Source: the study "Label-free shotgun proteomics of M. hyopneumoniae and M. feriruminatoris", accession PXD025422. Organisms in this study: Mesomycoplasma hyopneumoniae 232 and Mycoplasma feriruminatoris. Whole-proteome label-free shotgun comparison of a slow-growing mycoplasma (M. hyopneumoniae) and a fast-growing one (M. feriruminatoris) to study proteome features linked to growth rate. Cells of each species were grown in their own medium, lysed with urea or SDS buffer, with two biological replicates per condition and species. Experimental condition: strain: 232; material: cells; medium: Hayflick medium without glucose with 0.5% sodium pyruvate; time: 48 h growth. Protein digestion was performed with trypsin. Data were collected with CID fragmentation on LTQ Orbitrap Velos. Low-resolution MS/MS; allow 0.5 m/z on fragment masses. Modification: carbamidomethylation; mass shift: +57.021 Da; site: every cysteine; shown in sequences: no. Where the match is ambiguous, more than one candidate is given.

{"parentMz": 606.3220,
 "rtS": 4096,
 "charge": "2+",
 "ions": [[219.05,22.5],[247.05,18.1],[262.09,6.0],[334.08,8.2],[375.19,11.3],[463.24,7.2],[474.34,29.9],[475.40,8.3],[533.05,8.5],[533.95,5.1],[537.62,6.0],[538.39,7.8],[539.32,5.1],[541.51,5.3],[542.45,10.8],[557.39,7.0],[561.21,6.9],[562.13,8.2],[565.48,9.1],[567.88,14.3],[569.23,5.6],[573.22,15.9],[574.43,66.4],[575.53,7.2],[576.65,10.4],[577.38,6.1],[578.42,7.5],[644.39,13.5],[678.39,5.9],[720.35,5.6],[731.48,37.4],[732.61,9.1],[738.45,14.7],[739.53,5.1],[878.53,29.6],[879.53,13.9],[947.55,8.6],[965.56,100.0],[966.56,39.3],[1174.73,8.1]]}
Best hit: M[+15.9949]VSFSAVVIDK
Estimated probability: 99%
Modified residues: oxidation on M1 | Chemical formula: C54H90N12O17S | Theoretical neutral mass: 1210.6268 Da | Precursor mass error: +2.2 ppm | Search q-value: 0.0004 | Species: Mesomycoplasma hyopneumoniae | Neutral mass: 1210.629 Da | Stretches of unproven order: D10-K11
Identified fragments: y2 262.09, y3 375.19, y4 474.34, y5 573.22, y6 644.39, y7 731.48, y8 878.53, y9 965.56, y10++ 533.05, b2 247.05, b3 334.08, b7 738.45, y9-H2O 947.55, b4-H2O 463.24, b7-H2O 720.35, a2 219.05, y4 13C 475.40, y7 13C 732.61, b7 13C 739.53, y8 13C 879.53, y9 13C 966.56